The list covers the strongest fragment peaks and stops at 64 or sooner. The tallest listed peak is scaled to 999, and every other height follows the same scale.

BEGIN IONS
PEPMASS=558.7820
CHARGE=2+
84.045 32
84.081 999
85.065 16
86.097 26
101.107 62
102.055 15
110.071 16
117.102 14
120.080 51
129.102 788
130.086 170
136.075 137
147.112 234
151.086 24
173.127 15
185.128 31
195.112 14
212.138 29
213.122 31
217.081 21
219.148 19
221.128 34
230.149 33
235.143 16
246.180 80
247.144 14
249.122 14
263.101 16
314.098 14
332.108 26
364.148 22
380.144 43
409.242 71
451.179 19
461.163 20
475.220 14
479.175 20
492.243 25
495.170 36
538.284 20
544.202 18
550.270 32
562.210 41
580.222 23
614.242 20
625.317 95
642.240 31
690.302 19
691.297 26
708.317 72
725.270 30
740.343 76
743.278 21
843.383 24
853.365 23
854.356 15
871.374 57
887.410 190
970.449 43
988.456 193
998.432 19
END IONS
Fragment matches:
* 147.112 = y1 +K
* 246.180 = y2 +V
* 409.242 = y3 +Y
* 538.284 = y4 +E
* 625.317 = y5 +S
* 740.343 = y6 +D
* 887.410 = y7 +F
* 988.456 = y8 +T
* 230.149 = b2 +KT
* 492.243 = b4 +FD
* 708.317 = b6 +SE
* 871.374 = b7 +Y
* 970.449 = b8 +V
* 129.102 = y1-18
* 130.086 = y1-17
* 212.138 = b2-18
* 213.122 = b2-17
* 475.220 = b4-17
* 690.302 = b6-18
* 691.297 = b6-17
* 853.365 = b7-18
* 854.356 = b7-17
* 101.107 = a1
* 843.383 = a7
* 550.270 = p-17^2+
* 217.081 = int(SE)
* 221.128 = int(TF-28)
* 249.122 = int(TF)
* 263.101 = int(FD)
* 314.098 = int(DSE-18)
* 332.108 = int(DSE)
* 364.148 = int(TFD)
* 380.144 = int(SEY)
* 451.179 = int(TFDS)
* 479.175 = int(FDSE)
* 495.170 = int(DSEY)
* 84.045 = E-18 immonium
* 84.081 = K-17 immonium
* 102.055 = E immonium
* 120.080 = F immonium
* 136.075 = Y immonium
Call: KTFDSEYVK
Certainty: high
Modified residues: none | Theoretical neutral mass: 1115.5499 Da | Precursor error: -0.4 ppm | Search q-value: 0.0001 | Precursor neutral mass: 1115.549 Da | Order not shown by the fragments: none

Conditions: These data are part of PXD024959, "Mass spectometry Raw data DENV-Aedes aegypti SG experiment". Organisms in this study: Aedes aegypti and Dengue virus. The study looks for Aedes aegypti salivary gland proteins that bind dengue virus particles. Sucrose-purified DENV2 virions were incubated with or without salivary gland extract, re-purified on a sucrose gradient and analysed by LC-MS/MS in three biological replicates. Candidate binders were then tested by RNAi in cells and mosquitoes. DENV2 virions grown in C6/36 cells, sucrose-gradient purified, incubated 1 h at 30 °C with or without salivary gland extract, re-purified, heat inactivated, precipitated, trypsin digested; LC-MS/MS on Orbitrap; Mascot/Scaffold search. Enzymatic digestion was performed using trypsin.